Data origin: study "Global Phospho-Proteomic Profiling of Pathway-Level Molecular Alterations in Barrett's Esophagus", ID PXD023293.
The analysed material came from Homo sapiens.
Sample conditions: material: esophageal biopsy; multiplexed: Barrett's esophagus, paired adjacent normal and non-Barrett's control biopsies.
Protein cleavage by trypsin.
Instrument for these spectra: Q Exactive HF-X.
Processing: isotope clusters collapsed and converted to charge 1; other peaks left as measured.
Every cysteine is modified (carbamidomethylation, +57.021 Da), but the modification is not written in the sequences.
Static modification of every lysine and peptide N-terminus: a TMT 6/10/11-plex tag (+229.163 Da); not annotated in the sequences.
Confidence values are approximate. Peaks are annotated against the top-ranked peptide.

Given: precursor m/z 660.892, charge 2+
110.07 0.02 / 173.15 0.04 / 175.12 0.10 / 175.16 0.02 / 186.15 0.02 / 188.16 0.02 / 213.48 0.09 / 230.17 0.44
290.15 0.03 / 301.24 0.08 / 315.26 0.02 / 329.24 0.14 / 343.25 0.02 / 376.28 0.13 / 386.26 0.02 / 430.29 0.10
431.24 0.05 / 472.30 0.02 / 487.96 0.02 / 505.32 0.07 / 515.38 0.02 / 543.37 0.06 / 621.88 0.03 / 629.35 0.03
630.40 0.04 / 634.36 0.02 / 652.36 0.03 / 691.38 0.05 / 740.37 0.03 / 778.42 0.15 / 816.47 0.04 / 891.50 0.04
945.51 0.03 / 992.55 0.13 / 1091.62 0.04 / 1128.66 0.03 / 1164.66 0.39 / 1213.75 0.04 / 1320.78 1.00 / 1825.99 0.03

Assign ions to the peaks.
376.28 is y1 +K | 505.32 is y2 +E | 634.36 is y3 +E | 691.38 is y4 +G | 778.42 is y5 +S | 891.50 is y6 +I | 992.55 is y7 +T | 329.24 is b1 +V | 430.29 is b2 +T | 543.37 is b3 +I | 630.40 is b4 +S | 816.47 is b6 +GE | 945.51 is b7 +E | 301.24 is a1 | 515.38 is a3 | 1320.78 is precursor | 230.17 is cleaved tag

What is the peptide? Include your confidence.
  VTISGEEK (prob. 99%)

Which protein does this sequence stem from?
AMP deaminase 2 (AMPD2, Q01433), residues 168 to 175.

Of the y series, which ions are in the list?
y1, y2, y3, y4, y5, y6 and y7.